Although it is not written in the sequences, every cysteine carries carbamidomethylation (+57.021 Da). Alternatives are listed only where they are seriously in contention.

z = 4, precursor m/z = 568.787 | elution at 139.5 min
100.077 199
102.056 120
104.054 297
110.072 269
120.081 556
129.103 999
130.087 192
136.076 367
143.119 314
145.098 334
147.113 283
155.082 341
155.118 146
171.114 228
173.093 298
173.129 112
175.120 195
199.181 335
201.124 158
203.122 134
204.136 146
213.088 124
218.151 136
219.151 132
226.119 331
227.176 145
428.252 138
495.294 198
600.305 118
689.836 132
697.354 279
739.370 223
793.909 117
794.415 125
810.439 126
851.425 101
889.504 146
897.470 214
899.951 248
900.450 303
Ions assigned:
* 147.11 = y1 +K
* 204.14 = y2 +G
* 495.29 = y4 +YK
* 697.35 = y6 +SD
* 810.44 = y7 +L
* 897.47 = y8 +S
* 793.91 = y14++
* 851.43 = y15++ +D
* 899.95 = y16++ +P
* 600.31 = y16+++
* 173.09 = b2 +AT
* 129.10 = y1-H2O
* 130.09 = y1-NH3
* 155.08 = b2-H2O
* 226.12 = b3-H2O
* 145.10 = a2
* 143.12 = internal-AV-CO
* 171.11 = internal-AV
* 173.13 = internal-IS-CO
* 201.12 = internal-IS
* 213.09 = internal-PD
* 104.05 = immonium M
* 120.08 = immonium F
* 136.08 = immonium Y
* 794.42 = y14++ 13C
* 900.45 = y16++ 13C
Call: ATAVMPDGQ(deam)FKDISLSDYKGK (99%)
Modified residues: deamidation on Q9
Formula: C100H158N24O34S
Calculated monoisotopic mass: 2271.1093 Da
Bond coverage: 10 of 20
From protein: Peroxiredoxin-1 (PRDX1, Q06830)
Protein positions: 17-37
Protein's organism: Homo sapiens
Observed mass: 2271.119 Da

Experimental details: The sample was obtained from Homo sapiens. Experimental condition: material: cell line; strain: IOSE397. Proteins were subjected to digestion with trypsin. Peptide fragmentation: HCD.